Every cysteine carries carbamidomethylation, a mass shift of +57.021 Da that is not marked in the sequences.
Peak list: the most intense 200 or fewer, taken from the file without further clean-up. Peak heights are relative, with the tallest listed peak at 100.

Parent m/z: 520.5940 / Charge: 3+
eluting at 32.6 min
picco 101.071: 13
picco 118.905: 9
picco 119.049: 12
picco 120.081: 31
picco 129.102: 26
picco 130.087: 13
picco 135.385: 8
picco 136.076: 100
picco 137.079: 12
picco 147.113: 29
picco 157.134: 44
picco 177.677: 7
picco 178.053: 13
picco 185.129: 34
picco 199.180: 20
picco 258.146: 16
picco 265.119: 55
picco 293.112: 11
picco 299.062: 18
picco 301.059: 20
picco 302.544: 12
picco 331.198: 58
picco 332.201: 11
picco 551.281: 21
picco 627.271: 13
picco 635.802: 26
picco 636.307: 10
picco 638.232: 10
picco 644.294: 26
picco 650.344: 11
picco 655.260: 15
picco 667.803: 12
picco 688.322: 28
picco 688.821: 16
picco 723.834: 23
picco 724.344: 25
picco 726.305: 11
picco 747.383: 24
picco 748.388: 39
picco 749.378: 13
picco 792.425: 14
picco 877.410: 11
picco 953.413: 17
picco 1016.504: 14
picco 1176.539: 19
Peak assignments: y1 +K 147.113, y5 551.281, y6 +V 650.344, y8 +AA 792.425, y10 +SH 1016.504, y11 +C 1176.539, y13++ +AQ 688.322, y14++ +A 723.834, b2 +IA 185.129, y1-H2O 129.102, y1-NH3 130.087, y2-H2O 258.146, y12-NH3++ 644.294, a2 157.134, imm Q 101.071, imm F 120.081, y13++ iso1 688.821
Proposed sequence: IAAQCSHAAVGAFEK
P(correct): 99%
Modified residues: only the fixed ones
Formula: C67H106N20O21S
Calculated mass: 1558.7562 Da
Precursor error: +2.5 ppm
Bond coverage: 8 of 14
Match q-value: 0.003
Measured neutral mass: 1558.760 Da

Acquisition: Digest: trypsin. Instrument: Q Exactive (fragmentation by HCD).